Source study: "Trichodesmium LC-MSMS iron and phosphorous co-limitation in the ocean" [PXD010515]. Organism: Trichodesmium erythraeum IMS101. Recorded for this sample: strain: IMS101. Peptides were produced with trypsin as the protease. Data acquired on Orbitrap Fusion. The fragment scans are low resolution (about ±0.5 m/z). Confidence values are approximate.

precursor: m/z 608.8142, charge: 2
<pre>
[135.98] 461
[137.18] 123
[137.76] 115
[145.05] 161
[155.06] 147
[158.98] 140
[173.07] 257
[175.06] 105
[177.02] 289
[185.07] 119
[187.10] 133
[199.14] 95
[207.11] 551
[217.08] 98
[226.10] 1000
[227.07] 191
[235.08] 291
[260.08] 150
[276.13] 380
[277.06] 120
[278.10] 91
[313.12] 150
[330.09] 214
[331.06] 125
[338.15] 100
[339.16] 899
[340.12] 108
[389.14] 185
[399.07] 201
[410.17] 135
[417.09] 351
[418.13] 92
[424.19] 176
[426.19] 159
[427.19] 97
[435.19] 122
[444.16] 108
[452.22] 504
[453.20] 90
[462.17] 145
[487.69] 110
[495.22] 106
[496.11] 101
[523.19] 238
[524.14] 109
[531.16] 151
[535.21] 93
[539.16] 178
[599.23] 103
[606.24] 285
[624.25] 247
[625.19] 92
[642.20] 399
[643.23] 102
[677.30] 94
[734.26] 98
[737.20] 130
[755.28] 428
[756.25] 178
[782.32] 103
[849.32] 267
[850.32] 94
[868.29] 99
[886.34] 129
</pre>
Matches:
1) (-17.03)-QAFSPQLLATAS	0.99
Monoisotopic mass: 1215.6136 Da
Precursor mass error: +0.2 ppm
Backbone bonds with an ion: 7 of 11
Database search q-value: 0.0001
Precursor neutral mass: 1215.614 Da
Explained peaks: {"155.06": "a2", "158.98": "y2-H2O", "177.02": "y2", "260.08": "y3-H2O", "278.10": "y3", "313.12": "b3-NH3", "330.09": "b3", "389.14": "a4", "399.07": "b4-H2O", "417.09": "b4", "418.13": "b4 iso1", "444.16": "y5-H2O", "462.17": "y5", "624.25": "b6-H2O", "642.20": "b6", "643.23": "b6 iso1", "755.28": "b7", "756.25": "b7 iso1", "868.29": "b8"}